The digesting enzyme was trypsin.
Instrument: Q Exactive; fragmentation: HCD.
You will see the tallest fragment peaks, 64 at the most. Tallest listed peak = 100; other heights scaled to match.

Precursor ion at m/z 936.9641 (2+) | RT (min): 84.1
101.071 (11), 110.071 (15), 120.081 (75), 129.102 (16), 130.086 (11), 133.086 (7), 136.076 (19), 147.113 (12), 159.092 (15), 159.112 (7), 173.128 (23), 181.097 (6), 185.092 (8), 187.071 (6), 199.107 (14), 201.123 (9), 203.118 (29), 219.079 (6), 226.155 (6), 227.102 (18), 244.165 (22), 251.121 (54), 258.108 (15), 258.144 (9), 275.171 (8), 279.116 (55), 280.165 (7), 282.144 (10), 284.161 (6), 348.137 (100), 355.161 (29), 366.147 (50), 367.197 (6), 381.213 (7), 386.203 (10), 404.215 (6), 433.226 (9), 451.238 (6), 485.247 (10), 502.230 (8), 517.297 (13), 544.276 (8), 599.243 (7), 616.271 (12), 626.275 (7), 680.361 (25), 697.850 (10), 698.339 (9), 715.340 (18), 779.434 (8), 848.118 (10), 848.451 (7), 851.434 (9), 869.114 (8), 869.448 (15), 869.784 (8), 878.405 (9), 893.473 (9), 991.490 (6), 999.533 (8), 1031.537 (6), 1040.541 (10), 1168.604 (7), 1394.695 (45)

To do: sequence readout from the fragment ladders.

The neutral mass of the precursor (m/z 936.9641, 2+) is 1871.914 Da.

y-ion series, C-terminus onward, starting at 19.018 (water plus a proton):
y1 147.113: +128.095 = K
y2 275.171: +128.058 = Q
y3 404.215: +129.044 = E
y4 517.297: +113.082 = L/I
y5 680.361: +163.064 = Y
y6 779.434: +99.073 = V
y7 893.473: +114.039 = N
y8 1040.541: +147.068 = F
y9 1168.604: +128.063 = Q
y11 1394.695: +226.091 = a gap consistent with E + P
What is left from the last y ion to MH+: 478.23 = unidentified residues

b-ion ladder, read starting at the N-terminus, from a single proton (1.007):
b2 279.116: +278.109 = a gap consistent with D + Y, or F + M
b3 366.147: +87.031 = S

b 366.147 plus y 1394.695 differs from the neutral mass plus two protons by 113.09 = L/I

Together the steps give <278.109>SL<226.091>QFNVYLEQK, with each open stretch written as its mass. Any L could be I.

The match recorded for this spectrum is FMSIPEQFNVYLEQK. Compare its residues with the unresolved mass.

278.109 Da is FM, whose residues add up to 278.109.
226.091 Da is PE, whose residues add up to 226.095.
Total: 1871.913 Da calculated, 1871.914 Da from the precursor.

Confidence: 0.99
Peak annotations:
348.137 b3-H2O+
120.081 imm F
279.116 b2+
251.121 a2+
366.147 b3+
1394.695 y11+
355.161 PEQ internal
680.361 y5+
173.128 SI-CO internal
136.076 imm Y
227.102 PE internal
715.340 PEQFNV internal
129.102 y1-H2O+
258.108 EQ internal
199.107 PE-CO internal
517.297 y4+
147.113 y1+
616.271 PEQFN internal
130.086 y1-NH3+
101.071 imm Q
386.203 y3-H2O+
1040.541 y8+
697.850 y11++
201.123 SI internal
893.473 y7+
258.144 y2-NH3+
275.171 y2+
502.230 PEQF internal
779.434 y6+
1168.604 y9+
404.215 y3+
219.079 MS internal